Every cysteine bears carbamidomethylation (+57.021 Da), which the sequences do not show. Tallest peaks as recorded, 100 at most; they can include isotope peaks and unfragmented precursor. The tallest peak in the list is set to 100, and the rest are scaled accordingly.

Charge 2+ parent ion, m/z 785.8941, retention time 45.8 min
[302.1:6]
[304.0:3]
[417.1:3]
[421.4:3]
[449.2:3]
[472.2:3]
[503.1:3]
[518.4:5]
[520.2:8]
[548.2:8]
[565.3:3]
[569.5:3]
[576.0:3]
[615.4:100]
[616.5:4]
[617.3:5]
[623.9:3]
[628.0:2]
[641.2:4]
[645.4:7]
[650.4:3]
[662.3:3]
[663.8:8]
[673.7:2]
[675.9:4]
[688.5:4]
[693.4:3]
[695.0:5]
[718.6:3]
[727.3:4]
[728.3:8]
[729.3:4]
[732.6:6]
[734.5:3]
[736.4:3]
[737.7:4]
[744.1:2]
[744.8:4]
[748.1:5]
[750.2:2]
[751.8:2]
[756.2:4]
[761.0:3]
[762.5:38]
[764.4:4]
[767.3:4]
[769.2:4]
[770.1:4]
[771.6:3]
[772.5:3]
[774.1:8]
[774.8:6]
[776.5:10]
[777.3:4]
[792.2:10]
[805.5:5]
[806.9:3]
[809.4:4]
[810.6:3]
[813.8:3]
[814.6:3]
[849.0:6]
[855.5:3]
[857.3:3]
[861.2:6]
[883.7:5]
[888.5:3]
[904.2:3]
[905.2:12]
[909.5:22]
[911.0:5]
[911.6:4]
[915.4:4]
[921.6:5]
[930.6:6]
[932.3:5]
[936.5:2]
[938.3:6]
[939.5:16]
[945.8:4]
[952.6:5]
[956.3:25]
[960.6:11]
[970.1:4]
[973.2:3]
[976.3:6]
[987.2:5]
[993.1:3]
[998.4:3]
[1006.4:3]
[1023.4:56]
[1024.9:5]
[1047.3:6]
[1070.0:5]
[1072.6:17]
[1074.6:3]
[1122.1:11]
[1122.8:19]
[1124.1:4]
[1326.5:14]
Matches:
- LMGFVNFFPQNEK (very strong)
PTMs: none; Calculated monoisotopic mass: 1569.7650 Da; Precursor error: +5.5 ppm; Explained intensity: 50%; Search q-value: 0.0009; Taxon: Lactiplantibacillus plantarum; Observed mass: 1569.774 Da; Residues whose order the peaks leave open: L1-M2, P9-K13
Annotated peaks: 615.4: y5, 1023.4: y8, 762.5: y6, 956.3: b8, 909.5: y7, 1122.8: y9, 939.5: b8-NH3, 1326.5: y11, 792.2: b7-NH3, 776.5: precursor-H2O++, 548.2: b5, 520.2: a5, 938.3: b8-H2O, 302.1: b3, 616.5: y5 M+1, 809.4: b7, 1006.4: y8-NH3, 662.3: b6, 449.2: b4, 810.6: b7 M+1

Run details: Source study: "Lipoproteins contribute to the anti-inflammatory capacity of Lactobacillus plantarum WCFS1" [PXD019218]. The sample derives from Lactiplantibacillus plantarum WCFS1. Conditions of this sample: strain: WCFS1; material: culture supernatant proteins; medium: chemically defined medium; extract: TCA precipitation, SDS-PAGE gel slices; genotype: lgt deletion mutant; fraction: gel slice 5. Protease for the digest: trypsin. Mass spectrometer LTQ Orbitrap, fragmentation CID. Fragment m/z values are accurate only to about 0.5.